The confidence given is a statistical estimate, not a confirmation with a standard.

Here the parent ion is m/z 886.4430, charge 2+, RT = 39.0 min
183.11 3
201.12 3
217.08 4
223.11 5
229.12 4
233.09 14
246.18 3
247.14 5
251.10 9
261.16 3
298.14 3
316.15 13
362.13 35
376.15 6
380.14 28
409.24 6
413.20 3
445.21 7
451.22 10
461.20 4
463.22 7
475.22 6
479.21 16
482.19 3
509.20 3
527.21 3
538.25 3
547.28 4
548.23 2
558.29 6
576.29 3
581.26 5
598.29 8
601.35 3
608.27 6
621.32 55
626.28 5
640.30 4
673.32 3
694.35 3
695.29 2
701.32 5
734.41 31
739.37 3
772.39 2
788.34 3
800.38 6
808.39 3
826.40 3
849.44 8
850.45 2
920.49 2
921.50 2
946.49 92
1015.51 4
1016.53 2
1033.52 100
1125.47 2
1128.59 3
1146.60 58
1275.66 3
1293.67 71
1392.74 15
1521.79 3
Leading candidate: YSEVFLSPDLPDYVK
P(correct): 99%
Mods: none
Molecular formula: C84H122N16O26
Calculated monoisotopic mass: 1770.8716 Da
Protein match: Acetolactate synthase (ilvB1, A0A0D8FW45)
Protein positions: 486-500
Organism: Ferrimicrobium acidiphilum
Precursor neutral mass: 1770.871 Da
Stretches of unproven order: Y1-S2, P11-D12, V14-K15
Marked peaks:
| m/z | ion |
|---|---|
| 183.11 | int. LS-H2O |
| 201.12 | int. LS |
| 217.08 | int. SE |
| 223.11 | a2 |
| 229.12 | int. EV |
| 233.09 | b2-H2O |
| 246.18 | y2 |
| 247.14 | int. VF |
| 251.10 | b2 |
| 261.16 | int. FL |
| 298.14 | int. SEV-H2O |
| 316.15 | int. SEV |
| 362.13 | b3-H2O |
| 376.15 | int. PDY |
| 380.14 | b3 |
| 409.24 | y3 |
| 413.20 | int. LSPD |
| 451.22 | a4 |
| 461.20 | b4-H2O |
| 463.22 | int. SEVF |
| 475.22 | int. PDYV |
| 479.21 | b4 |
| 538.25 | int. PDLPD |
| 598.29 | a5 |
| 608.27 | b5-H2O |
| 621.32 | y5 |
| 626.28 | b5 |
| 701.32 | int. PDLPDY |
| 734.41 | y6 |
| 739.37 | b6 |
| 808.39 | b7-H2O |
| 826.40 | b7 |
| 849.44 | y7 |
| 946.49 | y8 |
| 1015.51 | y9-H2O |
| 1033.52 | y9 |
| 1128.59 | y10-H2O |
| 1146.60 | y10 |
| 1275.66 | y11-H2O |
| 1293.67 | y11 |
| 1392.74 | y12 |
| 1521.79 | y13 |

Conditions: The sample was taken from Ferrimicrobium acidiphilum DSM 19497. Sample conditions: strain: DSM 19497; material: cells. The proteins were cleaved with trypsin. Tandem mass spectra were obtained on Orbitrap Fusion by means of HCD fragmentation.